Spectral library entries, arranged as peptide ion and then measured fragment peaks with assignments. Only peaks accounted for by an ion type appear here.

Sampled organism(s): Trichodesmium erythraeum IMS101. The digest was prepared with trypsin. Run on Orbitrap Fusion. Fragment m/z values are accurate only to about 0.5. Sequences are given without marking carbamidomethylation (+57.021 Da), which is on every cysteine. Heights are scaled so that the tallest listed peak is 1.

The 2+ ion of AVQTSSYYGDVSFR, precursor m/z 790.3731
m/z=136.07 y=0.42 annotation=immonium Y
m/z=143.05 y=0.27 annotation=a2
m/z=175.18 y=0.21 annotation=y1
m/z=299.09 y=0.26 annotation=b3
m/z=391.20 y=0.22 annotation=y3-18
m/z=409.22 y=0.52 annotation=y3
m/z=508.23 y=0.82 annotation=y4
m/z=509.31 y=0.29 annotation=y4+i
m/z=546.28 y=0.28 annotation=a6
m/z=557.35 y=0.23 annotation=b6-17
m/z=623.29 y=0.22 annotation=y5
m/z=680.32 y=0.87 annotation=y6
m/z=754.84 y=0.22 annotation=y13^2
m/z=843.41 y=1.00 annotation=y7
m/z=844.42 y=0.43 annotation=y7+i
m/z=900.39 y=0.23 annotation=b8
m/z=1006.48 y=0.56 annotation=y8
m/z=1007.43 y=0.37 annotation=y8+i
m/z=1093.45 y=0.50 annotation=y9
m/z=1180.50 y=0.45 annotation=y10
m/z=1181.37 y=0.33 annotation=y10+i
m/z=1281.53 y=0.78 annotation=y11
m/z=1282.44 y=0.45 annotation=y11+i
m/z=1392.55 y=0.32 annotation=y12-17
m/z=1409.65 y=0.24 annotation=y12
Probability correct: 99%

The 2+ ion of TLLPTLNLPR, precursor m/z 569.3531
m/z=175.07 y=0.07 annotation=y1
m/z=187.10 y=0.33 annotation=a2
m/z=215.15 y=0.37 annotation=b2
m/z=272.21 y=0.12 annotation=y2
m/z=385.22 y=0.04 annotation=y3
m/z=405.71 y=0.15 annotation=y7^2
m/z=499.26 y=0.07 annotation=y4
m/z=500.23 y=0.03 annotation=y4+i
m/z=612.36 y=0.12 annotation=y5
m/z=713.41 y=0.22 annotation=y6
m/z=714.30 y=0.07 annotation=y6+i
m/z=792.43 y=0.05 annotation=y7-18
m/z=810.46 y=1.00 annotation=y7
m/z=923.51 y=0.19 annotation=y8
m/z=924.61 y=0.05 annotation=y8+i
Probability correct: 99%